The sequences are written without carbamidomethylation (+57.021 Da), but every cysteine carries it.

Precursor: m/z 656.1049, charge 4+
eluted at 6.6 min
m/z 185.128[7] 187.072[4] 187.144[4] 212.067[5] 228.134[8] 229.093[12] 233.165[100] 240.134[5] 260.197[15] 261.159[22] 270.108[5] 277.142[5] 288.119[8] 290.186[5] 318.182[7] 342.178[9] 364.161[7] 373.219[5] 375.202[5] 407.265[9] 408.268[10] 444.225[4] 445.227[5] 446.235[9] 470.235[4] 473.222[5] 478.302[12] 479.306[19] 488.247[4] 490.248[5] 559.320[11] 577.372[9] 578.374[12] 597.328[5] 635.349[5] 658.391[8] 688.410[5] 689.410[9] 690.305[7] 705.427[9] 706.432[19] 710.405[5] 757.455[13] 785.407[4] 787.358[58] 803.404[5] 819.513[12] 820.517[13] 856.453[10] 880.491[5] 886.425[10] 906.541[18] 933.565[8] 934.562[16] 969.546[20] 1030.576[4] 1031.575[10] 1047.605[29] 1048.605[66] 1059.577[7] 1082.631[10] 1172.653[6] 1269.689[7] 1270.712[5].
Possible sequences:
1) ADTIYGVTYIAIAPEHPLVEHAIK - highly likely, 90%
Chemical formula: C122H189N29O35
Monoisotopic mass: 2620.3901 Da
Order not shown by the fragments: A1-D2, I4-A13, E15-H16, P17-V19, E20-A22, I23-K24
Labelled peaks: 906.54: y8 | 260.20: y2 | 288.12: b3 | 1269.69: y11 | 1172.65: y10 | 270.11: b3-H2O | 1270.71: y11 13C | 635.35: y11^2 | 597.33: y5 | 803.40: b8-H2O | 187.07: b2

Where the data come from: Digested with trypsin.